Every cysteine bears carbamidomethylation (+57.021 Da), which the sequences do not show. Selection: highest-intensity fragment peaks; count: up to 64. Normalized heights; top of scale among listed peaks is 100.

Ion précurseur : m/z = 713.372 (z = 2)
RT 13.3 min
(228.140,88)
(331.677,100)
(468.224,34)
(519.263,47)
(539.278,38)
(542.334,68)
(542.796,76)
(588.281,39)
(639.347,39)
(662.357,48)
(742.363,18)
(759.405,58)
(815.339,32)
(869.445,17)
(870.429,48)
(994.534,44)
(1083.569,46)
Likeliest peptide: VNEPVQPSEGLTR - probable, 90%
Mods: none | Chemical formula: C60H100N18O22 | Calculated mass: 1424.7260 Da | Bonds covered: 4 of 12 | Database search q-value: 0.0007
Ions assigned: {"y6^2": 331.677, "b5": 539.278, "y6": 662.357, "y7-NH3": 742.363, "y7": 759.405, "y8-H2O": 869.445, "y8-NH3": 870.429, "y10": 1083.569}

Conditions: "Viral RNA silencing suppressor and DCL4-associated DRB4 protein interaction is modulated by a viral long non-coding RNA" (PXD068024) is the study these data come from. Derived from Nicotiana benthamiana. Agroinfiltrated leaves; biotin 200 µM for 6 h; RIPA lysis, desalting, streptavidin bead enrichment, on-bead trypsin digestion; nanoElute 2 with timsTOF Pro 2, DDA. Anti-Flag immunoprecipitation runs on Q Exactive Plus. Experimental condition: material: leaf; treatment: TurboID-EYFP-p14 (bait); extract: streptavidin enrichment of biotinylated proteins; dose: 200 µM biotin; time: 40 h post-infiltration plus 6 h biotin; method: timsTOF Pro 2, DDA. enzyme=trypsin.